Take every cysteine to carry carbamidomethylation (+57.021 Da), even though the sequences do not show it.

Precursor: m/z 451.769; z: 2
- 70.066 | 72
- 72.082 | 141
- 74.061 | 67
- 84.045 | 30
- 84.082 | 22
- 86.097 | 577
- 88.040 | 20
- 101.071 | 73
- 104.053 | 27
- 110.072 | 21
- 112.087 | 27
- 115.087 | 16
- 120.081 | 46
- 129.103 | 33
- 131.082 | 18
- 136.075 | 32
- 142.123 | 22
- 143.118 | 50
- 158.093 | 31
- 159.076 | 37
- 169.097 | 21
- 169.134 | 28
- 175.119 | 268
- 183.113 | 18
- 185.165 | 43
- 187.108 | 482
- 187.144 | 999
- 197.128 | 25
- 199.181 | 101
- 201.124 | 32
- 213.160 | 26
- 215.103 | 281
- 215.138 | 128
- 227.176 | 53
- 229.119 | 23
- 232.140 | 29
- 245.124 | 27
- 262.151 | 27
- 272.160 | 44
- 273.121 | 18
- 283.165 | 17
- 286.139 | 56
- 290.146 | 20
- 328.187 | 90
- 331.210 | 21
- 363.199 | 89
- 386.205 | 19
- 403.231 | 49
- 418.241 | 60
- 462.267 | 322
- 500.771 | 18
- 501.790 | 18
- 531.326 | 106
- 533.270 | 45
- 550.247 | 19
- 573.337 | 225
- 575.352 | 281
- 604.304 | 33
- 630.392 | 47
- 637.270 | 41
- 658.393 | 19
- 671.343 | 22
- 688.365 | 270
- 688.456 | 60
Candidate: DVLLVTSR (confidence 99%)
Calculated mass: 901.5233 Da | Intensity explained: 50% | Bond coverage: 6 of 7 | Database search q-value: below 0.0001 | Protein match: UTP--glucose-1-phosphate uridylyltransferase (galU, Q0RC10) | Organism: Frankia alni | Neutral mass: 901.523 Da | Order not shown by the fragments: D1-V2
Fragment ions: 72.082 = imm(V); 74.061 = imm(T); 86.097 = imm(L/I); 88.040 = a1; 112.087 = imm(R-NH3); 158.093 = y1-NH3; 175.119 = y1; 183.113 = VT-H2O internal; 185.165 = VL-CO internal; 187.108 = a2; 199.181 = LL-CO internal; 201.124 = VT internal; 213.160 = VL internal; 215.103 = b2; 227.176 = LL internal; 245.124 = y2-NH3; 262.151 = y2; 328.187 = b3; 363.199 = y3; 462.267 = y4; 575.352 = y5

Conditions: Sample organism: Frankia alni ACN14a. Experimental condition: strain: ACN14a. Protease used: trypsin. The measurements were made on Q Exactive.